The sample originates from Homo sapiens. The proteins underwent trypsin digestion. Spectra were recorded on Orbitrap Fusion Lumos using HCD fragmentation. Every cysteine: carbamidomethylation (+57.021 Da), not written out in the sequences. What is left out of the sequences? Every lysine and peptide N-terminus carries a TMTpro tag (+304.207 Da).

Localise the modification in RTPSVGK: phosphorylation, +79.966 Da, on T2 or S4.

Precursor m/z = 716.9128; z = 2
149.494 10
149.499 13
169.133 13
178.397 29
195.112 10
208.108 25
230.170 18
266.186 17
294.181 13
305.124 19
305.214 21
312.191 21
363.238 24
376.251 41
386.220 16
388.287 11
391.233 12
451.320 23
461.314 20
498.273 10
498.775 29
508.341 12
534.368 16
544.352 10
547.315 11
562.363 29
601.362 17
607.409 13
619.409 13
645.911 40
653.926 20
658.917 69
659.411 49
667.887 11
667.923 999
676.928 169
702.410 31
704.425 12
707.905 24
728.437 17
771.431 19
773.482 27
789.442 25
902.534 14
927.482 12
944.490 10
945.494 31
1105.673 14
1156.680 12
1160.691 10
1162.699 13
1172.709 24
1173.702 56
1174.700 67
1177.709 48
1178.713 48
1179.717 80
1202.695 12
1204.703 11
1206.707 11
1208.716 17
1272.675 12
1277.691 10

There is a fit between b2 at 562.363 and b3 at 659.411 and S4, and none between b2 at 562.363 and b3 at 659.411 and T2. S4 carries the modification: RTPS(ph)VGK.

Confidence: confident
Fragment assignments: 305.214 is intact tag | 451.320 is y1 | 461.314 is b1 | 508.341 is y2 | 534.368 is a2 | 544.352 is b2-H2O | 562.363 is b2 | 607.409 is y3 | 659.411 is b3 | 667.923 is precursor-H3PO4^2+ | 707.905 is precursor-H2O^2+ | 728.437 is b4-H3PO4 | 773.482 is y5-H3PO4